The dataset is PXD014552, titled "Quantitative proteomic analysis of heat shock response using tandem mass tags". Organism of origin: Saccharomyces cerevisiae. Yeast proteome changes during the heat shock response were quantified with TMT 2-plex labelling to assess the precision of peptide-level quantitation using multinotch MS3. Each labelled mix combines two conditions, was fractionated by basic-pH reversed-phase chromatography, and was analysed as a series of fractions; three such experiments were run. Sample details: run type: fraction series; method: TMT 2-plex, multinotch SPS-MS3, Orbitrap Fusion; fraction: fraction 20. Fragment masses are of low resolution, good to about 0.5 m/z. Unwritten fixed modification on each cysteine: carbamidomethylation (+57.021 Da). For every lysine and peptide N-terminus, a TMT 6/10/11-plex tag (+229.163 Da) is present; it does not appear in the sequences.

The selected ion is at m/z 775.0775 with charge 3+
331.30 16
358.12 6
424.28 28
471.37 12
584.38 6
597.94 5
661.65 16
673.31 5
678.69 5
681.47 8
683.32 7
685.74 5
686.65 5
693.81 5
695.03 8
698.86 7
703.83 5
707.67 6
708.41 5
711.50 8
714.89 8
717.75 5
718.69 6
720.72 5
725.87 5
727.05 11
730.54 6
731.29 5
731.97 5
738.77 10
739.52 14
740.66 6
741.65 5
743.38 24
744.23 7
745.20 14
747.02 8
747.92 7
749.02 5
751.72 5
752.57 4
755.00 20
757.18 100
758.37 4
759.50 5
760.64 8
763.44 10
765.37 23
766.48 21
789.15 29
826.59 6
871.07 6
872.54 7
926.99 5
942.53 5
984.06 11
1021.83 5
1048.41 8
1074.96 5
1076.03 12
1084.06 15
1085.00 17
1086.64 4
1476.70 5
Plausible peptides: {"QLLCGASIGTMDADKER": 0.99}
Molecular formula: C91[13C]8H169N25[15N]2O32S2
Error: +1.3 ppm
Share of listed intensity explained: 24%
Cleavages seen: 9 of 16
Taxon: Saccharomyces cerevisiae
Peaks accounted for:
ion	m/z
y3	661.65
y3^2	331.30
y5^2	424.28
y8^2	597.94
y15^2	926.99
b1	358.12
b2	471.37
b3	584.38
b6	872.54
b11^2	681.47
b12	1476.70
b12^2	738.77
b16^2	1074.96
y4-NH3	759.50
b7-NH3	942.53
b13-H2O^2	765.37